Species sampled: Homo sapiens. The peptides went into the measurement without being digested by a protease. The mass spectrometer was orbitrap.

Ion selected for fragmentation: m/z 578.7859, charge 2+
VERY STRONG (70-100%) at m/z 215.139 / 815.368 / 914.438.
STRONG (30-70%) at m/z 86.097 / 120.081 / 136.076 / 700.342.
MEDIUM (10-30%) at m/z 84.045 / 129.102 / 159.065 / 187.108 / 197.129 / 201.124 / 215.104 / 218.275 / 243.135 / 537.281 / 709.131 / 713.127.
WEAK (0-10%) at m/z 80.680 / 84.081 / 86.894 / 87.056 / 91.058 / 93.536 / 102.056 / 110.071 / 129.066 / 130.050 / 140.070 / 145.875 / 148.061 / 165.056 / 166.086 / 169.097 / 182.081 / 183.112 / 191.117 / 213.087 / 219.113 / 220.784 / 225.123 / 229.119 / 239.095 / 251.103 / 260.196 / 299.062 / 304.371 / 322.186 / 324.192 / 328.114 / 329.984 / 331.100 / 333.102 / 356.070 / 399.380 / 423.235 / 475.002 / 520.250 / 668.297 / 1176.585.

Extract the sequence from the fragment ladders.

With m/z 578.7859 and charge 2+, the precursor has a neutral mass of 1155.557 Da.

y series (read from the C-terminus; start 19.018, water plus a proton):
y1 166.086: +147.068 = F
y2 322.186: +156.100 = R
y3 423.235: +101.049 = T
y4 537.281: +114.046 = N
y5 700.342: +163.061 = Y
y6 815.368: +115.026 = D
y7 914.438: +99.070 = V
Delta (MH+ - last y): 242.13 = perhaps E + L/I, or K + N (order unknown)

Sequence with mass gaps: (242.13 Da)VDYNTRF.

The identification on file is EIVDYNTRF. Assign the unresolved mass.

242.13: EI, 242.127 by calculation
Total: 1155.556 Da calculated, 1155.557 Da from the precursor.

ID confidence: high
Identified fragments: 84.045 -> imm. E-H2O | 86.097 -> imm. L/I | 87.056 -> imm. N | 102.056 -> a1+ | 120.081 -> imm. F | 136.076 -> imm. Y | 166.086 -> y1+ | 187.108 -> internal-VD-CO | 215.104 -> internal-VD | 215.139 -> a2+ | 225.123 -> b2-H2O+ | 243.135 -> b2+ | 322.186 -> y2+ | 324.192 -> b3-H2O+ | 423.235 -> y3+ | 520.250 -> y4-NH3+ | 537.281 -> y4+ | 700.342 -> y5+ | 815.368 -> y6+ | 914.438 -> y7+